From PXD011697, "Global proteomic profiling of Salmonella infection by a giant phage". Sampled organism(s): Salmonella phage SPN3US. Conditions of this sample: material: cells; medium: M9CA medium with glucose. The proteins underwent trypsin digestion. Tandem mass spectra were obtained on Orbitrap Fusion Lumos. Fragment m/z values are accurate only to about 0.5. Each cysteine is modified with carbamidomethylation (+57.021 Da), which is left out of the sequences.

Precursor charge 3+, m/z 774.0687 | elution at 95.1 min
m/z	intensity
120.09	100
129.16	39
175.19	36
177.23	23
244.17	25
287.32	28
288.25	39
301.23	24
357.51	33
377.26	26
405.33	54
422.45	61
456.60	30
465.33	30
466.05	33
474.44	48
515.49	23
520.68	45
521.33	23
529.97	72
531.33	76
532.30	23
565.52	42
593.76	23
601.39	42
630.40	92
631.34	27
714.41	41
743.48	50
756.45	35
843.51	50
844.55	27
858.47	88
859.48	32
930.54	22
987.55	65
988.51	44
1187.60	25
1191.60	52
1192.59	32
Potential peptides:
1. [Delta:H(2)C(2)]-LAGHPVIESQAGFEDLVNELR | 0.80
Matched peaks: 120.09 -> imm. F | 630.40 -> y5 | 858.47 -> y7 | 531.33 -> y4 | 529.97 -> b10^2 | 987.55 -> y8 | 422.45 -> b8^2 | 405.33 -> b4 | 1191.60 -> y10 | 843.51 -> b8 | 743.48 -> y6 | 988.51 -> y8+i | 601.39 -> b6 | 565.52 -> b11^2 | 714.41 -> b7 | 288.25 -> y2 | 175.19 -> y1 | 466.05 -> b9^2 | 859.48 -> y7+i | 1192.59 -> y10+i | 844.55 -> b8+i | 631.34 -> y5+i | 377.26 -> a4 | 301.23 -> b6^2 | 532.30 -> y4+i | 593.76 -> b12^2 | 930.54 -> b9